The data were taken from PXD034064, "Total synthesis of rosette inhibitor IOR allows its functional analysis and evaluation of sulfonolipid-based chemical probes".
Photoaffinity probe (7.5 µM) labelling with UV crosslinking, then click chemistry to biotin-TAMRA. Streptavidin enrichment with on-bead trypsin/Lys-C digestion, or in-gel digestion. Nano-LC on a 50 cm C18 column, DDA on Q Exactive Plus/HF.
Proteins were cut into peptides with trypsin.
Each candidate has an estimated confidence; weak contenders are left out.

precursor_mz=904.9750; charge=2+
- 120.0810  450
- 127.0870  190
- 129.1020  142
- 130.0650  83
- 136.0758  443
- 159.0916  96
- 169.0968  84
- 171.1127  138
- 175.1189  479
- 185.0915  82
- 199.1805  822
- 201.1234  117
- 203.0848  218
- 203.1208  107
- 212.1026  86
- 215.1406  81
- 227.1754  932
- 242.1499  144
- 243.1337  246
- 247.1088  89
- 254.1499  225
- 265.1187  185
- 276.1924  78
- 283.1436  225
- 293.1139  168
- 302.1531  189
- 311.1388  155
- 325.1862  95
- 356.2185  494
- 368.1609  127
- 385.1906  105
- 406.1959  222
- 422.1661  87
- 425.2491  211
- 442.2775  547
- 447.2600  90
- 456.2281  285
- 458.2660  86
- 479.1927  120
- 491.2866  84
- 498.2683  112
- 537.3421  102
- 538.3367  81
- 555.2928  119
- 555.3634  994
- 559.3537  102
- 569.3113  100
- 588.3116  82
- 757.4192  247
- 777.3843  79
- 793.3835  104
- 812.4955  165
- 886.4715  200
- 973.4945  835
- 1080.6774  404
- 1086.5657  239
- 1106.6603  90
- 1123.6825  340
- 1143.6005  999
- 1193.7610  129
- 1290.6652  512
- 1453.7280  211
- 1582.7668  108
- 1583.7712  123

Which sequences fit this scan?
ILEYFGLSESDLPAVR (near certain)

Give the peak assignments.
1143.6005: y11 | 555.3634: y5 | 227.1754: b2 | 973.4945: y9 | 199.1805: a2 | 442.2775: y4 | 1290.6652: y12 | 356.2185: b3 | 175.1189: y1 | 120.0810: imm(F) | 136.0758: imm(Y) | 757.4192: y7 | 243.1337: internal LE | 283.1436: internal YF-CO | 406.1959: internal LEY | 1453.7280: y13 | 425.2491: y4-NH3 | 886.4715: y8 | 265.1187: internal EY-CO | 293.1139: internal EY | 311.1388: internal YF | 171.1127: internal GL | 368.1609: internal YFG | 1583.7712: y14+i | 201.1234: internal LS | 1582.7668: y14 | 169.0968: internal PA | 538.3367: y5-NH3 | 215.1406: internal LE-CO